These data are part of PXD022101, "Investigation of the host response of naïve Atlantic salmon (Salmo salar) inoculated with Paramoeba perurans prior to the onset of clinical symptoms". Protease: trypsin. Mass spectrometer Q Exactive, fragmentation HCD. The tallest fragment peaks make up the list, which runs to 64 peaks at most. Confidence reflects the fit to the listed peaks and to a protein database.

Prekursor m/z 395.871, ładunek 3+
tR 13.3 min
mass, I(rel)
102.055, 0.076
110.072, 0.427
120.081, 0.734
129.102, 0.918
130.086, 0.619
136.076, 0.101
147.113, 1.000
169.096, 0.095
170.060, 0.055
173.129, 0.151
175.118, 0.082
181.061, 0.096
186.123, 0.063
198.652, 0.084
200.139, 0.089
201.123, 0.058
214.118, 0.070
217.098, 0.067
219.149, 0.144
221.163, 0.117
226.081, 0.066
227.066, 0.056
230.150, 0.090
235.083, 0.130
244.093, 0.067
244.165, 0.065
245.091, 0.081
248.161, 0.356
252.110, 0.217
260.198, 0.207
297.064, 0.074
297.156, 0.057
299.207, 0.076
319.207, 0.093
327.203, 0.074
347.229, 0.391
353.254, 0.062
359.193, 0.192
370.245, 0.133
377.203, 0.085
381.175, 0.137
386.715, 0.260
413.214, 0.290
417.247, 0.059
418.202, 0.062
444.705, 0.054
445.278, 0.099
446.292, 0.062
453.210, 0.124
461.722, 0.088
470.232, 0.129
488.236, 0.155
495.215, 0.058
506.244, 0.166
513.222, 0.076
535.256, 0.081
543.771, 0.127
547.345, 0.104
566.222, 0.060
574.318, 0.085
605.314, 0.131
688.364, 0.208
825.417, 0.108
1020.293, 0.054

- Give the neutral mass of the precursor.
  Evaluating 3 × (m/z − 1.00728) gives 1184.591 Da.

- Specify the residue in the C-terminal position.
  Residue: lysine (K).

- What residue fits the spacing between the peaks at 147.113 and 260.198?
  The difference is 113.085, which corresponds to leucine or isoleucine (L/I), residue mass 113.084.

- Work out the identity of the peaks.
  147.113: y1 +K
260.198: y2 +L
445.278: y4 +AN
574.318: y5 +E
688.364: y6 +N
825.417: y7 +H
413.214: y7++
470.232: y8++ +N
543.771: y9++ +F
129.102: y1-H2O
130.086: y1-NH3
461.722: y8-NH3++
535.256: y9-NH3++
219.149: a2
226.081: int. NE-H2O
244.093: int. NE
252.110: int. NH
513.222: int. FNHN
102.055: imm(E)
110.072: imm(H)
120.081: imm(F)

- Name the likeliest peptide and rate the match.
  VFNHNEANLK, firm, 99%
Probably co-isolated: AKVAVNVEETK, charge 3, m/z 396.56; its peaks: b2 200.139, y2 248.161, b3 299.207, b4 370.245, y3 377.203, y4 506.244, y5 605.314